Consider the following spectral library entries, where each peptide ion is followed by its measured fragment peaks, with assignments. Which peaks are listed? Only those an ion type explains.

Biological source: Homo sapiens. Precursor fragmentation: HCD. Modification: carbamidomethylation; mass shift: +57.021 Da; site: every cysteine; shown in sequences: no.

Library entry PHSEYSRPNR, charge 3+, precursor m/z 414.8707
110.071	23	immonium H
112.087	2	immonium R-NH3
136.076	5	immonium Y
175.119	6	y1
189.087	3	internal SE-CO
207.124	9	a2
217.082	4	internal SE
217.108	2	b2-H2O
225.098	4	internal HS
235.119	29	b2
354.141	1	internal HSE
369.185	2	y3-NH3
382.519	47	y9^3
386.215	10	y3
388.192	1	y6-NH3^2
396.708	10	y6^2
408.866	8	prec-H2O^3
461.230	7	y7^2
495.739	8	y8-H2O^2
504.746	100	y8^2
525.290	2	y4-NH3
534.748	1	b9^2
564.270	10	y9-H2O^2
564.767	10	y9-NH3^2
573.276	51	y9^2
612.321	5	y5-NH3
775.383	5	y6-NH3
904.429	1	y7-NH3
991.458	2	y8-NH3
Match confidence: almost certain, 99%

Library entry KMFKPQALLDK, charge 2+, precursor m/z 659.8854
120.082	3	immonium F
129.103	100	y1-H2O
130.087	15	y1-NH3
147.114	18	y1
243.118	4	b2-NH3
245.114	3	y2-NH3
260.145	3	b2
262.141	28	y2
297.157	21	internal PQA
375.226	13	y3
389.204	12	b3-H2O
407.214	10	b3
410.240	19	internal PQAL
523.328	5	internal PQALL
535.312	15	b4
559.349	13	y5
638.353	18	internal PQALLD
766.450	11	y7-H2O
784.461	72	y7
912.555	5	y8
944.542	4	b8
1057.628	6	b9
1059.623	29	y9
1190.664	4	y10
1191.661	6	y10+i
Match confidence: almost certain, 99%